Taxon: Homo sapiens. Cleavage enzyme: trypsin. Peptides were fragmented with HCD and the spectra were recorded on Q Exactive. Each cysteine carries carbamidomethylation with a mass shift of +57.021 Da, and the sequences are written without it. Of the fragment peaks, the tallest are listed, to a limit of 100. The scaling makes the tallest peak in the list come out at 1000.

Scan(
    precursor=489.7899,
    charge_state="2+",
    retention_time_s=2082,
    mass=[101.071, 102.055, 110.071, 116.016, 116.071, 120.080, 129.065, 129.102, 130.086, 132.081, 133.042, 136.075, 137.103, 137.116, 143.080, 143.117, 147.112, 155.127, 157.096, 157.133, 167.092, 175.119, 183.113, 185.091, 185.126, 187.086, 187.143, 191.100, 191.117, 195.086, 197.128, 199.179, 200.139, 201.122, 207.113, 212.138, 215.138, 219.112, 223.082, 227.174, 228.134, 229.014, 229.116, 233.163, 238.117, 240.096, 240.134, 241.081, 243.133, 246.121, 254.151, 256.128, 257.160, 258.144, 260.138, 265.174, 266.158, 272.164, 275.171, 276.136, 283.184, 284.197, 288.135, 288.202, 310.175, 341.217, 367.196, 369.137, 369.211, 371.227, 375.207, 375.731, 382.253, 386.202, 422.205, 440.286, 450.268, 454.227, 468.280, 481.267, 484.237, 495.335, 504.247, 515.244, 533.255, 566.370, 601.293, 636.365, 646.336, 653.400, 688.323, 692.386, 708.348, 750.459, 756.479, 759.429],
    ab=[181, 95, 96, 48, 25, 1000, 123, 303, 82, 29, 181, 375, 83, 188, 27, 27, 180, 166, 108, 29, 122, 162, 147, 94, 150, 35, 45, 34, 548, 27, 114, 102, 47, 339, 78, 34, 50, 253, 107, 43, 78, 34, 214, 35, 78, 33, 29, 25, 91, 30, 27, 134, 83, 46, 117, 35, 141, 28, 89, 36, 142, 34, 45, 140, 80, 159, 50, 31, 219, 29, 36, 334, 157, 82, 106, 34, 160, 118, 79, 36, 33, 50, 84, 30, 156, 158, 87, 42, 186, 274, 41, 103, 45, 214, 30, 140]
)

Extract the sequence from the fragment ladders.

A precursor at m/z 489.7899 with charge 2+ means a neutral mass of 977.565 Da.

y ions read from the C-terminal end; the starting point is water plus a proton (19.018):
y1 155.127: +136.109 = K(+8.01)
y2 283.184: +128.057 = Q
y3 382.253: +99.069 = V
y4 495.335: +113.082 = L/I
y5 566.370: +71.035 = A
y6 653.400: +87.030 = S
y7 750.459: +97.059 = P
Subtracting the last y ion from MH+: 228.11 = maybe D + L/I, or E + V; order not shown

b series (read from the N-terminus; start 1.007, a proton):
b2 229.116: +228.109 = maybe D + L/I, or E + V, or M + P; order not shown
b(n) 484.237: +255.121 = unidentified residues

Together the steps give <gap 228.109>PSALVQK(+8), with each open stretch written as its mass. Each L may be isoleucine.

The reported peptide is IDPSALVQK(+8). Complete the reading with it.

- ID: calculated 228.111, observed 228.109
Calculated mass 977.564 Da; observed 977.565 Da.

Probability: 0.99
Matched peaks: 155.127 y1+, 283.184 y2+, 382.253 y3+, 495.335 y4+, 566.370 y5+, 653.400 y6+, 750.459 y7+, 375.731 y7++, 229.116 b2+, 484.237 b5+, 137.116 y1-H2O+, 265.174 y2-H2O+, 266.158 y2-NH3+, 201.122 a2+, 481.267 parent-NH3++, 238.117 internal-PSA-H2O, 256.128 internal-PSA, 284.197 internal-ALV, 341.217 internal-LVQ, 369.211 internal-PSAL, 371.227 internal-SALV, 468.280 internal-PSALV, 101.071 imm. Q